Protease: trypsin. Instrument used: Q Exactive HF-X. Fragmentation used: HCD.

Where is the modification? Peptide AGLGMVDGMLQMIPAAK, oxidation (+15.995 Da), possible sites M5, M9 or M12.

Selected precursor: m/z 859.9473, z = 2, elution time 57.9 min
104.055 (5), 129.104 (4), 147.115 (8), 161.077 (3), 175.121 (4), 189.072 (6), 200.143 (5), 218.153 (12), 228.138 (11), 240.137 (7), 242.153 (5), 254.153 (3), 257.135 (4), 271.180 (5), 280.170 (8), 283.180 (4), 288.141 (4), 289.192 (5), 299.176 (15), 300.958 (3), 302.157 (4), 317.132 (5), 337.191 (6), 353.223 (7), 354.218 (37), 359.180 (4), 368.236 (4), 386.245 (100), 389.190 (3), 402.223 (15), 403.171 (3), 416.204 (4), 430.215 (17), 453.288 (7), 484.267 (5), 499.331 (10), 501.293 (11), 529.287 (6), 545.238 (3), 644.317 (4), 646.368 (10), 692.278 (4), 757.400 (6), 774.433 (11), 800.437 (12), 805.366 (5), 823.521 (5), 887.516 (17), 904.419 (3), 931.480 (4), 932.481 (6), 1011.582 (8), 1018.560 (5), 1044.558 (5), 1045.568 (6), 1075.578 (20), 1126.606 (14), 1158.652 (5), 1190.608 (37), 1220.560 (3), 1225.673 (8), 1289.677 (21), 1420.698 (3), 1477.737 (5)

Compatible with y6 at 646.368, y7 at 774.433 and y8 at 887.516: M12. Not compatible: M9. y10 at 1075.578, y11 at 1190.608 and y12 at 1289.677 will fit M12 but will not fit M5. Site = M12; peptide = AGLGMVDGMLQM(ox)IPAAK.

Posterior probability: 99%
Marked peaks:
mz,ion
386.245,y4
1190.608,y11
1289.677,y12
1075.578,y10
430.215,b5
887.516,y8
299.176,b4
402.223,a5
1126.606,y11-CH4SO
218.153,y2
774.433,y7
501.293,a6
228.138,internal GLG
499.331,y5
646.368,y6
1225.673,y12-CH4SO
1011.582,y10-CH4SO
147.115,y1
353.223,internal IPAA
240.137,internal PAA
757.400,y7-NH3
189.072,internal GM
529.287,b6
200.143,y2-H2O
271.180,y3-H2O
104.055,M immonium
1018.560,y9
242.153,b3
289.192,y3
823.521,y8-CH4SO
1477.737,y14
644.317,b7
368.236,y4-H2O
129.104,y1-H2O
359.180,internal GLGM
302.157,internal LGM
288.141,internal GMV
1220.560,b12
403.171,internal GMVD
389.190,internal LQM(ox)
161.077,internal GM-CO